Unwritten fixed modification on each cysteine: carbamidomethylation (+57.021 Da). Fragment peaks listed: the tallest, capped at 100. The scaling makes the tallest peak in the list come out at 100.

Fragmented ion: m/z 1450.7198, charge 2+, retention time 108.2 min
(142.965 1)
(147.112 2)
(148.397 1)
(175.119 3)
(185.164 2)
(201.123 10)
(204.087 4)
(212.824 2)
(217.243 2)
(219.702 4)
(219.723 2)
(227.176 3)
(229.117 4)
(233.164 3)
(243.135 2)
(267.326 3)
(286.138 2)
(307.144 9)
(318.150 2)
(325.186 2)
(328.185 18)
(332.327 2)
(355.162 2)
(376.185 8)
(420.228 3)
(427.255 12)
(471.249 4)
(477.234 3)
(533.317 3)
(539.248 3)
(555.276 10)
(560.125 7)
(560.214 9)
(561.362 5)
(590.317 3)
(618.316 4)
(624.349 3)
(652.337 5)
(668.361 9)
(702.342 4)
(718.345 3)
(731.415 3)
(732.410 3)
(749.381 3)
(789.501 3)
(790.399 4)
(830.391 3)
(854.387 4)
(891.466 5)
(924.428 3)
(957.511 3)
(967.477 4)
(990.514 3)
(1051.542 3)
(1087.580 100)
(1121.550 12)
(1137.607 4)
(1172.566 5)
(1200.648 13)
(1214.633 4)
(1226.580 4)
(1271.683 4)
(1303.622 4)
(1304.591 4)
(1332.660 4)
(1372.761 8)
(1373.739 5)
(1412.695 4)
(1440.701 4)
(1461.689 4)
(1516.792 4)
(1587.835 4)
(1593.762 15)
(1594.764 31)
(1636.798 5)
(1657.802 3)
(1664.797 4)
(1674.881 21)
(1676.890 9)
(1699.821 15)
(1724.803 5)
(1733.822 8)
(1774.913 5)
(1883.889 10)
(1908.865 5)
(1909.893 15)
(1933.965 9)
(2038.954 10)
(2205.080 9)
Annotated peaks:
147.112 → y1 +K
307.144 → y2 +C
420.228 → y3 +I
533.317 → y4 +L
790.399 → y6 +QE
891.466 → y7 +T
990.514 → y8 +V
1087.580 → y9 +P
1200.648 → y10 +I
1271.683 → y11 +A
1372.761 → y12 +T
1587.835 → y14 +NT
1674.881 → y15 +S
1933.965 → y17 +CV
376.185 → b3 +FLD
539.248 → b4 +Y
652.337 → b5 +L
854.387 → b7 +SD
967.477 → b8 +L
1226.580 → b10 +CV
233.164 → a2
555.276 → int. PVTQE
668.361 → int. PVTQEL
Suggested sequence: FLDYLSDLCVSNTTAIPVTQELICK, probability 0.99
Modified residues: only the fixed ones; Precursor error: -3.3 ppm; Matched intensity: 40%; Cleavages seen: 18 of 24; Protein match: Inositol 1,4,5-trisphosphate-gated calcium channel ITPR2 (ITPR2, Q14571); Neutral mass: 2899.425 Da

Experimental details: The origin of the sample is Homo sapiens. Experimental condition: strain: NB4; material: cells; medium: RPMI-1640; method: label-free nanoLC-MS/MS, Q Exactive, Top10 HCD. The protein sample was treated with trypsin for digestion. The spectra were recorded with HCD fragmentation.